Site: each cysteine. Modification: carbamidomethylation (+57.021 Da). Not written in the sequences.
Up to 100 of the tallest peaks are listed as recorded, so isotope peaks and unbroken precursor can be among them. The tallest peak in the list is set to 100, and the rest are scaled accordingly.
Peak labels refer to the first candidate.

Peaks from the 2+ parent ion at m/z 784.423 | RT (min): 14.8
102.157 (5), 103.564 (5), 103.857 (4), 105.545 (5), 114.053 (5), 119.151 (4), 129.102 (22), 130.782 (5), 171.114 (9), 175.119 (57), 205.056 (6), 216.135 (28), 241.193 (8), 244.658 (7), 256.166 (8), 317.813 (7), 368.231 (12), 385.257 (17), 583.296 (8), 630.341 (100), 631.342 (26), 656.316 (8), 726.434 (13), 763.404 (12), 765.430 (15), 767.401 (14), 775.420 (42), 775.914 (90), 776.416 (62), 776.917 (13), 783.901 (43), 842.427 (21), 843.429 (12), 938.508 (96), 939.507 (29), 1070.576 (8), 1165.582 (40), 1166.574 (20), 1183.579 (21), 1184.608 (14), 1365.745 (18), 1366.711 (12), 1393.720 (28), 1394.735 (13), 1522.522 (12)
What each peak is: 171.114 is b2 | 175.119 is y1 | 216.135 is internal-SK | 368.231 is b4-H2O | 385.257 is y3 | 583.296 is b11-H2O^2 | 630.341 is y5 | 631.342 is y5 isotope | 726.434 is b7 | 775.420 is parent-H2O^2 | 775.914 is parent-NH3^2 | 776.416 is parent-NH3^2 isotope | 776.917 is parent-NH3^2 2nd isotope | 842.427 is y7 | 843.429 is y7 isotope | 938.508 is b9 | 939.507 is b9 isotope | 1165.582 is b11-H2O | 1393.720 is b13 | 1394.735 is b13 isotope
Proposed peptides: {"AVSKPSRPDMNPIR": "highly likely, 90%"}
Elemental formula: C66H114N22O20S
Theoretical neutral mass: 1566.8300 Da
Share of listed intensity explained: 71%
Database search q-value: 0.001
Protein match: Cap-specific mRNA (nucleoside-2'-O-)-methyltransferase 1 (CMTR1, Q8N1G2)
Taxon: Homo sapiens
Measured neutral mass: 1566.831 Da

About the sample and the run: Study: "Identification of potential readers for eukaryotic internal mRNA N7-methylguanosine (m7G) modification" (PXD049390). Organism(s): Homo sapiens. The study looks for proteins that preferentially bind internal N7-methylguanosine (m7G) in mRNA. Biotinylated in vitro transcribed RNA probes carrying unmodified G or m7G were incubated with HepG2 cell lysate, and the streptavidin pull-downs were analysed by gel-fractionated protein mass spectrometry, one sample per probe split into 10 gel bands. Sample conditions: strain: HepG2; material: cell lysate; extract: biotinylated RNA probe streptavidin pull-down; fraction: gel band 03. Protein cleavage by trypsin. Run on Orbitrap Fusion Lumos.